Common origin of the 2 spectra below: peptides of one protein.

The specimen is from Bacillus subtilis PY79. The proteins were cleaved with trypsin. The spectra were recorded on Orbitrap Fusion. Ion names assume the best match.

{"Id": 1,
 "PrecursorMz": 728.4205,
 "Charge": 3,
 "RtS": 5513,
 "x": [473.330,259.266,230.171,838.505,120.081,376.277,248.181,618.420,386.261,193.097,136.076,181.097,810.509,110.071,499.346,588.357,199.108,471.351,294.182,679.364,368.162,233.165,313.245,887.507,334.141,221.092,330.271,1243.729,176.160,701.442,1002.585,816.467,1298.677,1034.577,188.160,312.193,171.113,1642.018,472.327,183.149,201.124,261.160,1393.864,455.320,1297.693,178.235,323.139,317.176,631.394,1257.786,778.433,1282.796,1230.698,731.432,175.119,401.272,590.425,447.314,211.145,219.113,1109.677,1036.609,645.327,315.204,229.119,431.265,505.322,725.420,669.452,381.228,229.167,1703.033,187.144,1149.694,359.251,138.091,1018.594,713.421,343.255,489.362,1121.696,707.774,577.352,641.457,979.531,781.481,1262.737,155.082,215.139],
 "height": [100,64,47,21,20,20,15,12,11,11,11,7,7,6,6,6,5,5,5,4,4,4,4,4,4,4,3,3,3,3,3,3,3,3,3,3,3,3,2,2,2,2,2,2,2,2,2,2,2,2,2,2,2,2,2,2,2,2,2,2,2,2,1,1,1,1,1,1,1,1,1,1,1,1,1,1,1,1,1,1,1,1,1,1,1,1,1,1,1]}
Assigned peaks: y1 376.277 | y2 473.330 | y3 588.357 | y4 701.442 | y5 816.467 | y6 887.507 | y7 1034.577 | y11 1703.033 | b2 221.092 | b3 368.162 | b5 838.505 | b7 1036.609 | b8 1149.694 | y1-NH3 359.251 | y2-H2O 455.320 | y9-H2O 1230.698 | b7-H2O 1018.594 | a2 193.097 | a5 810.509 | a8 1121.696 | internal PT-CO 171.113 | internal PT-H2O 181.097 | internal TI-CO 187.144 | internal PT 199.108 | internal DL-CO 201.124 | internal TI 215.139 | internal FA 219.113 | internal DL 229.119 | internal FI-CO 233.165 | internal FI 261.160 | internal PTI-H2O 294.182 | internal PTI 312.193 | internal FAD 334.141 | internal IK[TMT6plex] 471.351 | internal FIK[TMT6plex] 618.420 | internal PTIFAD 645.327 | internal IK[TMT6plex]PT 669.452 | internal YFIK[TMT6plex] 781.481 | immonium F 120.081 | immonium Y 136.076 | whole tag 230.171
Suggested sequence: GYFIK[TMT6plex]PTIFADLDPK[TMT6plex]
Estimated probability: 99%
Close rivals: nothing close

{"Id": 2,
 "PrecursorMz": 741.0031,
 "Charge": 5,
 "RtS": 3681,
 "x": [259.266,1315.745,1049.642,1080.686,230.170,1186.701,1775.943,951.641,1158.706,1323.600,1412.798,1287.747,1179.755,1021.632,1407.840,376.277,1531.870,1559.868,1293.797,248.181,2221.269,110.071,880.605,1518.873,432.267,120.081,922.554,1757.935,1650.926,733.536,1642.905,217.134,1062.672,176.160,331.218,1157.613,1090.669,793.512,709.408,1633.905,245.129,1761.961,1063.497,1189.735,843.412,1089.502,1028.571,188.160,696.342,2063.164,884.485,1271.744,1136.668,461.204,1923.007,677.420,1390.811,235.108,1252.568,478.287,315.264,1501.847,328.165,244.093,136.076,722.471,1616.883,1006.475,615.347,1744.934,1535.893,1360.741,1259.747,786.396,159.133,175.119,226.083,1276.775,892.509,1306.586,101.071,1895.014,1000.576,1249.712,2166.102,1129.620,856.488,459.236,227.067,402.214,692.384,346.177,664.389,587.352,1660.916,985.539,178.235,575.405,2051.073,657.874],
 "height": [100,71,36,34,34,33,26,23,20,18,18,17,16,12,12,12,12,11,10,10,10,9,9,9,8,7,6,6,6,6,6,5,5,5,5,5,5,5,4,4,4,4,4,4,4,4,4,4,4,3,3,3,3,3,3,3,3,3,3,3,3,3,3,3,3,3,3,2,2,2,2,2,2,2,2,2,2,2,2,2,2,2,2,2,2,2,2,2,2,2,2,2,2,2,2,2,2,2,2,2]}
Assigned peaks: y1 376.277 | y2 733.536 | y3 880.605 | y4 951.641 | y5 1080.686 | y6 1179.755 | y7 1293.797 | y8 1407.840 | y9 1535.893 | y10 1650.926 | b1 331.218 | b2 432.267 | b4 692.384 | b5 1049.642 | b6 1186.701 | b7 1315.745 | b8 1412.798 | b9 1559.868 | b10 1660.916 | b11 1775.943 | b12 1923.007 | b13 2051.073 | b14 2166.102 | y5-H2O 1062.672 | y7-NH3 1276.775 | y8-NH3 1390.811 | y9-NH3 1518.873 | y10-NH3 1633.905 | y11-NH3 1761.961 | b10-H2O 1642.905 | b11-H2O 1757.935 | a4 664.389 | a6 1158.706 | a7 1287.747 | a9 1531.870 | a12 1895.014 | internal PF-CO 217.134 | internal QD 244.093 | internal PF 245.129 | internal NNV 328.165 | internal PFT 346.177 | internal PFTN[Deamidated] 461.204 | internal PYK[TMT6plex]HE 884.485 | immonium Q 101.071 | immonium H 110.071 | immonium F 120.081 | immonium Y 136.076 | whole tag 230.170
Suggested sequence: [TMT6plex]-TTPYK[TMT6plex]HEPFTN[Deamidated]FQDQNNVEAFK[TMT6plex]K[TMT6plex]
Estimated probability: 98%
Close rivals: nothing close

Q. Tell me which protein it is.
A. 1-pyrroline-5-carboxylate dehydrogenase 2 (putC, P94391).

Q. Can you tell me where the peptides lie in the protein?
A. TTPYKHEPFTNFQDQNNVEAFKK (2-24), GYFIKPTIFADLDPK (395-409).

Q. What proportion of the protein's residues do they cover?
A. The coverage comes to 38 of 515 residues, or 7%.